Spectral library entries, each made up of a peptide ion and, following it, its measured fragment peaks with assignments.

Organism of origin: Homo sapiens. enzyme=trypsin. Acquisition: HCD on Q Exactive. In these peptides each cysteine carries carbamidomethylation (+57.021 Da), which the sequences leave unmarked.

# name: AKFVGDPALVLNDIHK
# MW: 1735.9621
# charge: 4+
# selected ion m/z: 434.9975
No.|m/z|intensité (%)|attribution
1|110.071|31|imm H
2|116.071|12|
3|120.081|41|imm F
4|129.102|74|y1-H2O
5|130.086|8|y1-NH3
6|141.102|29|int. PA-CO
7|147.112|13|y1
8|156.076|10|
9|157.133|21|int. AL-CO
10|169.097|47|int. PA
11|173.055|12|int. GD
12|185.128|21|int. AL
13|185.164|67|int. LV-CO
14|200.139|23|b2
15|209.644|15|
16|213.159|27|int. LV
17|219.149|30|
18|247.144|16|y6^3
19|251.149|12|int. IH
20|266.161|27|y2-H2O
21|282.181|47|int. PAL
22|284.171|52|y2
23|284.196|8|int. ALV
24|304.164|11|int. FVG
25|309.665|7|b6^2
26|329.196|9|b3-H2O
27|343.160|14|int. LND
28|347.207|18|b3
29|353.254|19|
30|370.208|18|y6^2
31|373.888|20|y10^3
32|375.238|6|int. KFV
33|381.248|34|int. PALV
34|397.255|19|y3
35|403.233|10|
36|404.231|6|
37|418.280|6|a4
38|419.191|24|int. FVGD
39|419.742|19|y7^2
40|446.276|14|b4
41|460.255|7|
42|476.283|9|y8^2
43|480.219|9|int. NDIH
44|494.333|6|int. PALVL
45|503.296|14|b5
46|512.280|21|y4
47|547.286|21|
48|560.328|8|y10^2
49|572.317|6|
50|575.281|12|
51|593.301|11|
52|600.314|11|b6-H2O
53|609.297|14|y5-NH3
54|618.323|69|b6
55|626.323|62|y5
56|715.374|6|b7
57|721.397|9|y6-H2O
58|722.383|9|y6-NH3
59|723.399|7|
60|739.407|100|y6
61|786.411|16|b8
62|838.475|41|y7
63|951.560|18|y8
64|1022.592|10|y9
//
Probability correct: 0.99